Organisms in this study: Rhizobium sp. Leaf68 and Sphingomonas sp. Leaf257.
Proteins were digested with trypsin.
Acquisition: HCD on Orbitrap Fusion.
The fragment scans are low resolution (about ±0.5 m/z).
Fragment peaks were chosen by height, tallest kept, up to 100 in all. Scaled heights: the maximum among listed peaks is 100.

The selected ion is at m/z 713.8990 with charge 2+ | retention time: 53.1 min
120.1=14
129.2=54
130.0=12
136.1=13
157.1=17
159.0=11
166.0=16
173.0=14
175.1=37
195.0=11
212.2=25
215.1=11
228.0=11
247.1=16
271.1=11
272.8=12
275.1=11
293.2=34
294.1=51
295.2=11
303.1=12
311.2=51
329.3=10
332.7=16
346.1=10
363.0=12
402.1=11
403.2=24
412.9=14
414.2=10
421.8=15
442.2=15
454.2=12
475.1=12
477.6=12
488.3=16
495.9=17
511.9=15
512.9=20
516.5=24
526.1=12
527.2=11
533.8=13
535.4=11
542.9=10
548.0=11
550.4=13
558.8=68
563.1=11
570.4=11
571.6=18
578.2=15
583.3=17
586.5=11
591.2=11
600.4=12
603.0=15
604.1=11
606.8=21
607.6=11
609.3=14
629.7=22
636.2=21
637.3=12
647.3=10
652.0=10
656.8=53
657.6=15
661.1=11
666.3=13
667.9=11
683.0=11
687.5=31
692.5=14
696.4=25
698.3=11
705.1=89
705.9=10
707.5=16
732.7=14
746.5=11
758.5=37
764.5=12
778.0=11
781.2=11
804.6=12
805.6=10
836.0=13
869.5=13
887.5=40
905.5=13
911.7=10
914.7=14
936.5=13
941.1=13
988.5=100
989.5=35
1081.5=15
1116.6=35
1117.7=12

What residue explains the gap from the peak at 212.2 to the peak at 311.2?
The peaks are 99.0 apart, matching valine (V) with residue mass 99.1.

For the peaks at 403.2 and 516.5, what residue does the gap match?
Between the peaks lies a gap of 113.3, matching leucine or isoleucine (L/I), for which the residue mass is 113.1.

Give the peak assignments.
ion	m/z
y1 +R	175.1
y3 +LD	403.2
y4 +L	516.5
y6 +EL	758.5
y7 +E	887.5
y8 +T	988.5
y9 +K	1116.6
y9^2	558.8
y11^2 +PV	656.8
b2 +NP	212.2
b3 +V	311.2
y7-H2O	869.5
b2-NH3	195.0
b3-H2O	293.2
b3-NH3	294.1
prec-H2O^2	705.1
y8 iso1	989.5
y9 iso1	1117.7

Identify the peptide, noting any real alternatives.
NPVKTEELLLDR (99%)

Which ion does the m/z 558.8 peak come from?
The m/z 558.8 peak is y9^2, meaning the last 9 residues (KTEELLLDR), charge 2+.

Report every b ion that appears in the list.
b2 and b3.

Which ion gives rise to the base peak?
m/z 988.5 = y8; the last 8 residues (TEELLLDR), charge 1+.